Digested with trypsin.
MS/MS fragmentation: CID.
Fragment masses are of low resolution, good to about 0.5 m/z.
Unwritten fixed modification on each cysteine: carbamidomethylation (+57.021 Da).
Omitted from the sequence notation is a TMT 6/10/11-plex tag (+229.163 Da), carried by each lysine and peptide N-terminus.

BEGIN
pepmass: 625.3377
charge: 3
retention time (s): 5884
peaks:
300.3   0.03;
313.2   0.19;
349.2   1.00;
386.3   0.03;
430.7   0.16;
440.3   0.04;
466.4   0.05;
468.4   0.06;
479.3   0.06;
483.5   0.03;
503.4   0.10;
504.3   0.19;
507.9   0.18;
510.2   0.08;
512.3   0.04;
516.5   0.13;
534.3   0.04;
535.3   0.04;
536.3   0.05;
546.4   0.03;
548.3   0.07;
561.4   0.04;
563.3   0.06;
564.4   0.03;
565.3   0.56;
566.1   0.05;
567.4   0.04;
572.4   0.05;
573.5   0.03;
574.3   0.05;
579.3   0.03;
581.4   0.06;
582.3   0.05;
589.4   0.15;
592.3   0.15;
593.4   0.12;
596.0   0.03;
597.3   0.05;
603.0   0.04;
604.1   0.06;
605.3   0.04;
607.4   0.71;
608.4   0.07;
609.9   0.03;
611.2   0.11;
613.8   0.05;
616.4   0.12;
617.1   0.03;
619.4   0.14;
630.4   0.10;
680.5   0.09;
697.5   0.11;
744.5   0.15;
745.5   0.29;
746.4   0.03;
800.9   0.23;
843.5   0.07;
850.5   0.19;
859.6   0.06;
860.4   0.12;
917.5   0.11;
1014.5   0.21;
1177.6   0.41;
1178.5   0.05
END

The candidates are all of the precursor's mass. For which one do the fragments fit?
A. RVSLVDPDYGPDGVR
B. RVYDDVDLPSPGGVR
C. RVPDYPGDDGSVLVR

RVPDYPGDDGSVLVR, candidate C.

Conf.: 99%
Fragment ions:
y6: 630.4
y7 +D: 745.5
y9 +GD: 917.5
y11 +YP: 1177.6
y11(2+): 589.4
b1 +R: 386.3
b4 +VPD: 697.5
b4(2+): 349.2
b6(2+) +YP: 479.3
b8(2+) +GD: 565.3
b12(2+): 744.5
b13(2+) +L: 800.9
b14(2+) +V: 850.5
y8(2+) or b5(2+): 430.7
y10(2+) or b7(2+): 507.9
y8 or b5: 860.4
y10 or b7: 1014.5
parent-H2O(3+): 619.4
y7 M+1: 746.4
y11 M+1: 1178.5